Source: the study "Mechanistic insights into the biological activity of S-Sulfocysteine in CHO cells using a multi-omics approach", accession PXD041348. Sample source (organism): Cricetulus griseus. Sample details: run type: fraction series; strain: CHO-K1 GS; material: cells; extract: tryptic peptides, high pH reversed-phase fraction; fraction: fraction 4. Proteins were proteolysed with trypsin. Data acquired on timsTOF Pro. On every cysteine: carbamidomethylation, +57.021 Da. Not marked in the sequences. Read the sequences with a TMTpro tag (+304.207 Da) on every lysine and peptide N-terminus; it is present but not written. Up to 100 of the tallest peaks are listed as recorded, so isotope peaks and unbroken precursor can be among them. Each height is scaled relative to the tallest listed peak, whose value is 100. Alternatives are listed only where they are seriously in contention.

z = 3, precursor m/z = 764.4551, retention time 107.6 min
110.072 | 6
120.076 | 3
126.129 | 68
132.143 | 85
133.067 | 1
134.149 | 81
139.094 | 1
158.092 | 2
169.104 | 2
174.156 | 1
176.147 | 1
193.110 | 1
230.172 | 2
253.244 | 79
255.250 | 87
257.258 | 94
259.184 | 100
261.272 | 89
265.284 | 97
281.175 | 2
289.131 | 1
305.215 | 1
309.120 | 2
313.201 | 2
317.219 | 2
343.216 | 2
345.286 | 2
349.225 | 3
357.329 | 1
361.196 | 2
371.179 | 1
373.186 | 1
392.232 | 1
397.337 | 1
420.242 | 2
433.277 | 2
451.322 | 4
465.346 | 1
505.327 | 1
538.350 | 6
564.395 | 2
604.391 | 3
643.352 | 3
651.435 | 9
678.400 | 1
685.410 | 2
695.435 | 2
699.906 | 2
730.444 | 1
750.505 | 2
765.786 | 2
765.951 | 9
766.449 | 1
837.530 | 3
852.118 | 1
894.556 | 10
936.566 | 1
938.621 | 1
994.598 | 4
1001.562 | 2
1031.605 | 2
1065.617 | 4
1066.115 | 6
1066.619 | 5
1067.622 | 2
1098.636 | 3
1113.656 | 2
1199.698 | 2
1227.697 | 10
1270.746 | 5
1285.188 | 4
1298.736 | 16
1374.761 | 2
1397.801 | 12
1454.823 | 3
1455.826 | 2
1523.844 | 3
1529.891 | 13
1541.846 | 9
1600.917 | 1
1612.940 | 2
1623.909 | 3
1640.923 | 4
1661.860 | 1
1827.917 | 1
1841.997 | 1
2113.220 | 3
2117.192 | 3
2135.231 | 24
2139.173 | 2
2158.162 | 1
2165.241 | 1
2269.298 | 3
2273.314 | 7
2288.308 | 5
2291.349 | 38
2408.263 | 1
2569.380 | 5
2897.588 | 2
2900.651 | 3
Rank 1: DKNFNAVGSVLSK, 90%
Modified residues: only the fixed ones
Formula: C84[13C]21H174N20[15N]6O29
Calculated mass: 2290.3467 Da
Precursor error: -1.4 ppm
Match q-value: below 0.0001
Measured neutral mass: 2290.343 Da
Peak assignments:
ion	m/z
y1	451.322
y2	538.350
y3	651.435
y4	750.505
y5	837.530
y6	894.556
y12²⁺	936.566
b1	420.242
b4	1113.656
b5	1227.697
b6	1298.736
b7	1397.801
b8	1454.823
b9	1541.846
b10	1640.923
y3-H2O²⁺	317.219
b9-H2O	1523.844
b10-NH3	1623.909
a5	1199.698
a6	1270.746
precursor	2291.349
intact tag	305.215
reporter	126.129
reporter	132.143
reporter	134.149
b8 isotope	1455.826